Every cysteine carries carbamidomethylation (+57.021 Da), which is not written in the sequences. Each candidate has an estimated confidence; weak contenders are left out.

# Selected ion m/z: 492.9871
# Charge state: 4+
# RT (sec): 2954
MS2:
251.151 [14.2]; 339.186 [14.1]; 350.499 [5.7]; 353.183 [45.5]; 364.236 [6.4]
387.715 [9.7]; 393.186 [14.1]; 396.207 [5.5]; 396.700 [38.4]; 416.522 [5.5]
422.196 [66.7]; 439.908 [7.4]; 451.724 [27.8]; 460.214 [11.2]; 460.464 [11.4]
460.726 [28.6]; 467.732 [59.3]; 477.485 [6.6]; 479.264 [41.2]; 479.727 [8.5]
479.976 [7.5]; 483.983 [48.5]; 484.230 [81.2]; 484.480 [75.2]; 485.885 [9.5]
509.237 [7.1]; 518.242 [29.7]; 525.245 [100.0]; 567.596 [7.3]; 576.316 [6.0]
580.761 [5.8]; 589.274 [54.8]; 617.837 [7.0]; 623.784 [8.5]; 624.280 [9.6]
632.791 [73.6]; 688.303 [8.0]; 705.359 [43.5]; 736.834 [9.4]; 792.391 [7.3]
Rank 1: IHIDPESQDCSPATSRR - 0.99
Molecular formula: C79H129N27O30S; Theoretical neutral mass: 1967.9119 Da; Error: +3.7 ppm; Backbone bonds with an ion: 9 of 16; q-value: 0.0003; Protein match: PDZ and LIM domain protein 4 (Pdlim4, P70271); Position in protein: 101-117; Species: Mus musculus; Precursor neutral mass: 1967.919 Da; Residues the ladder does not order: I1-H2, S11-R17
Interpreted peaks: 251.151 [b2], 350.499 [y9³⁺], 353.183 [b6²⁺], 364.236 [b3], 387.715 [y7²⁺], 393.186 [y10³⁺], 396.700 [b7²⁺], 422.196 [y11³⁺], 451.724 [b8-H2O²⁺], 460.726 [b8²⁺], 467.732 [y8²⁺], 479.264 [b4], 509.237 [b9-H2O²⁺], 518.242 [b9²⁺], 525.245 [y9²⁺], 576.316 [b5], 580.761 [y10-NH3²⁺], 589.274 [y10²⁺], 623.784 [y11-H2O²⁺], 624.280 [y11-NH3²⁺], 632.791 [y11²⁺], 688.303 [y12-H2O²⁺], 705.359 [b6], 736.834 [y13-H2O²⁺], 792.391 [b7]

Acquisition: Source organism: Mus musculus. Sample details: run type: fraction series; strain: C57BL/6; material: cerebellum; extract: synaptosome fraction; treatment: DSSO cross-linking; fraction: SCX fraction 19. Protein cleavage by trypsin. Peptides were fragmented with CID and the spectra were recorded on LTQ Orbitrap Elite.